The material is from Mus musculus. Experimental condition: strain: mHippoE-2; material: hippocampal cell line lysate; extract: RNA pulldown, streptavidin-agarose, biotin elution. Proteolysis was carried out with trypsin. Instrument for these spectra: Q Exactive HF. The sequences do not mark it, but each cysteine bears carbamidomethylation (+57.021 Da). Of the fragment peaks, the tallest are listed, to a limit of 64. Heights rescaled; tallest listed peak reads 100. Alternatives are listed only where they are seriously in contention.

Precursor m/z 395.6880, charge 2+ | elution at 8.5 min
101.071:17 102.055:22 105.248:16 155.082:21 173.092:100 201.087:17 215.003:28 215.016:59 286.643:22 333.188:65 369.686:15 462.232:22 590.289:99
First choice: AEQESAR
Match confidence: confident, 98%
Explained intensity: 73%
Bonds covered: 3 of 6
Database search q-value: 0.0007
Species: Mus musculus
Order not fixed by the main ion series: A1-E2, S5-R7
Peak labels:
  101.071 imm. Q
  102.055 imm. E
  173.092 a2
  201.087 b2
  286.643 y5-H2O(2+)
  333.188 y3
  462.232 y4
  590.289 y5